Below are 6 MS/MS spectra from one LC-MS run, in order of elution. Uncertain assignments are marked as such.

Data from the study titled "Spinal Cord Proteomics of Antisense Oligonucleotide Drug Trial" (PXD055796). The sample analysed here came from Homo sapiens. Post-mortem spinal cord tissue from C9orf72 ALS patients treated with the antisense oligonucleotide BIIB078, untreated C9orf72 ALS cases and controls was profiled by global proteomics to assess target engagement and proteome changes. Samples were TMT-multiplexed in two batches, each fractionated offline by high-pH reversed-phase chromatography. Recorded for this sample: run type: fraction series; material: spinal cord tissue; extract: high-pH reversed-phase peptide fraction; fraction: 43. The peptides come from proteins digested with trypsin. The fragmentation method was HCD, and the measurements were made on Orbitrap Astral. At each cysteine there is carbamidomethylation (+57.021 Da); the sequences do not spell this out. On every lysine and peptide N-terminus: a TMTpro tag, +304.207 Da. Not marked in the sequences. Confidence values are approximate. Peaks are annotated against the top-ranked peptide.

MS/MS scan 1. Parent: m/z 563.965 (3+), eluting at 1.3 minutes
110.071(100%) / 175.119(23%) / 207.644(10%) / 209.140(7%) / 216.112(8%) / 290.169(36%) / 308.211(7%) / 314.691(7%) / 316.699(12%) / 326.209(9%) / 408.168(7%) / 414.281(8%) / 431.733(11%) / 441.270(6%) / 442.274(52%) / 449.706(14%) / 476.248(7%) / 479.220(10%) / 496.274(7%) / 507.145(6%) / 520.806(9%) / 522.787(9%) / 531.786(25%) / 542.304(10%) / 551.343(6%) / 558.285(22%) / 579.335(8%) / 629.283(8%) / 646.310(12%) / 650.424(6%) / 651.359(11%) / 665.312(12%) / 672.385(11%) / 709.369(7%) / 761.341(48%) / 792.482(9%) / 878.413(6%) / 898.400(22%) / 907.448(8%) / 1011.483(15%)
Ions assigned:
  175.119 y1
  646.310 y5
  761.341 y6
  898.400 y7
  449.706 y7(2+)
  1011.483 y8
  442.274 b1
  579.335 b2
  290.169 b2(2+)
  629.283 y5-17
  414.281 a1
  551.343 a2
  110.071 H immonium
ID: HHVLHDQEVDR as its M+1 isotope
Confidence in the match: very high
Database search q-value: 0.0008 | Protein match: 2-oxoglutarate dehydrogenase-like, mitochondrial (OGDHL, Q9ULD0)

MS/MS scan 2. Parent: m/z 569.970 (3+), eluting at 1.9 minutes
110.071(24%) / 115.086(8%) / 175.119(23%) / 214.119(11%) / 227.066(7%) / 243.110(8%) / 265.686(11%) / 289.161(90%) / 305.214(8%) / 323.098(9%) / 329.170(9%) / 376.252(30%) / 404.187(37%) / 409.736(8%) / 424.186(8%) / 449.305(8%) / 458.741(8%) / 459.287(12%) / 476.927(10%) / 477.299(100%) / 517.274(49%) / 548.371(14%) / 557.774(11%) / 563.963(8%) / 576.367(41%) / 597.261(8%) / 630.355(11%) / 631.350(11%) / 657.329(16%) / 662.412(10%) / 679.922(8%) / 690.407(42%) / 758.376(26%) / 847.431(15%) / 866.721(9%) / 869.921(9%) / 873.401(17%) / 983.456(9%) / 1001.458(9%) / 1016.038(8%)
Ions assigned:
  175.119 y1
  376.252 b1
  477.299 b2
  576.367 b3
  690.407 b4
  657.329 y5-17
  329.170 y5-17(2+)
  758.376 y6-17
  873.401 y7-17
  1001.458 y8-17
  459.287 b2-18
  449.305 a2
  548.371 a3
  662.412 a4
  563.963 parent-18(3+)
  214.119 VN internal
  243.110 NQ internal
  305.214 intact tag
ID: ATVNQDTRLDN(+0.98)R
Confidence in the match: moderate
Alternative assignments: ATVNQ(+0.98)DTRLDNR, very low
Protein match: Aspartate--tRNA ligase, cytoplasmic (DARS1, P14868)

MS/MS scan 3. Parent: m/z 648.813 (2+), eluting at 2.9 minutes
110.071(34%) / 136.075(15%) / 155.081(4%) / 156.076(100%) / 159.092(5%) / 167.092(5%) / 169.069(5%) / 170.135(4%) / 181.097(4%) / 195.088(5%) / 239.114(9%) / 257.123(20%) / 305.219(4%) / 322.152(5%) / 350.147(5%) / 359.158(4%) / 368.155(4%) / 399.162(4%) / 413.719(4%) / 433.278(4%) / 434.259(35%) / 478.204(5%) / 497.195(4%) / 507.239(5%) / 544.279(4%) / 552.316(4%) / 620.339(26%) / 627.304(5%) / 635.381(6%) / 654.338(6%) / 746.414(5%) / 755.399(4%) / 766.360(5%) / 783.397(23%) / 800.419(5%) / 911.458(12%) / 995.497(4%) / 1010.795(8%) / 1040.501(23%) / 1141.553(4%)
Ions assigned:
  156.076 y1
  257.123 y2
  434.259 b1
  620.339 b2
  783.397 b3
  911.458 b4
  1040.501 b5
  1141.553 b6
  239.114 y2-18
  368.155 y3-18
  497.195 y4-17
  755.399 a3
  350.147 WY internal
  359.158 QET internal
  110.071 H immonium
  136.075 Y immonium
  159.092 W immonium
ID: EWYQETH
Confidence in the match: very high
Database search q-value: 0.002 | Protein match: Microtubule-associated protein 1B (MAP1B, P46821)

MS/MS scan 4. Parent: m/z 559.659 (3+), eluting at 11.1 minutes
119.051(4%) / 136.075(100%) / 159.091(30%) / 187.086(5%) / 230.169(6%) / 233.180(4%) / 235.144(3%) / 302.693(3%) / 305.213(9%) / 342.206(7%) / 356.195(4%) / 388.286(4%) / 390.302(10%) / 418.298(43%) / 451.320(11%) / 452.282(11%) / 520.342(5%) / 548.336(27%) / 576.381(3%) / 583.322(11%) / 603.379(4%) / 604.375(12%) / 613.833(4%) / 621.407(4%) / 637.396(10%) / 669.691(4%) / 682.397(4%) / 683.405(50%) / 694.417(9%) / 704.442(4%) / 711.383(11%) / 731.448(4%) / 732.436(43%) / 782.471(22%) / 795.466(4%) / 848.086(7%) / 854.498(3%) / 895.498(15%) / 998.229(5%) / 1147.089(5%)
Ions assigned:
  451.320 y1
  520.342 y2
  683.405 y3
  342.206 y3(2+)
  782.471 y4
  418.298 b1
  604.375 b2
  732.436 b3
  895.498 b4
  390.302 a1
  576.381 a2
  704.442 a3
  136.075 Y immonium
  159.091 W immonium
  305.213 intact tag
ID: IWQYVYS(-18.01)K
Confidence in the match: high
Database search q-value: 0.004

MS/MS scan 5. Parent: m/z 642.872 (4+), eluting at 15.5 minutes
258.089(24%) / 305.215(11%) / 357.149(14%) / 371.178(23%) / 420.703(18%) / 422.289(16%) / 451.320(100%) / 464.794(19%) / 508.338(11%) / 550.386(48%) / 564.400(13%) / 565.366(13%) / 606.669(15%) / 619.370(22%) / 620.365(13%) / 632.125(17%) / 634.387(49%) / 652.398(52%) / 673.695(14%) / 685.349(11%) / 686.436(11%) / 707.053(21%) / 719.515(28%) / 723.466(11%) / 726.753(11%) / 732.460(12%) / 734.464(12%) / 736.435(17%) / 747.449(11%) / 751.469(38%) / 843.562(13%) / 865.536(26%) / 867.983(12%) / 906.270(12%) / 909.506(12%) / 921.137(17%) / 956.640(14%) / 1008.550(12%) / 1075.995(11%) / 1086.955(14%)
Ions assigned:
  451.320 y1
  550.386 y2
  865.536 y5
  909.506 y14(2+)
  565.366 b2
  652.398 b3
  751.469 b4
  1008.550 b6
  634.387 b3-18
  258.089 PC internal
  357.149 GQNG internal
  305.215 intact tag
ID: FLSVPCILGQNGISDLVK
Confidence in the match: high
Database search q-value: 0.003 | Protein match: L-lactate dehydrogenase A chain (LDHA, P00338)

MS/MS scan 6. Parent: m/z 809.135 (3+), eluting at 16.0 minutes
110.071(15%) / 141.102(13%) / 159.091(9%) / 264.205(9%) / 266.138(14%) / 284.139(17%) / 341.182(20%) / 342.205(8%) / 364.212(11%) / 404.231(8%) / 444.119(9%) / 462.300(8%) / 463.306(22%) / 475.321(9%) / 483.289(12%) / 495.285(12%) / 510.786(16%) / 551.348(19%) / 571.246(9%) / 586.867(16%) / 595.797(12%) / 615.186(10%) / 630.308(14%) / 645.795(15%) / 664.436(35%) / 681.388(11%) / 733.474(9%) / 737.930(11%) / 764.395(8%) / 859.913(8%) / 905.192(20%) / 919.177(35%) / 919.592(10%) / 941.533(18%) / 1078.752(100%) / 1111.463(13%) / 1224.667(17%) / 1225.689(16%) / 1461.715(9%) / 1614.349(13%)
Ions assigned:
  941.533 y9
  1224.667 y11
  551.348 b2
  664.436 b3
  159.091 W immonium
ID: FVLPVSGPVPWGTEVPGLIR as its M+1 isotope
Confidence in the match: low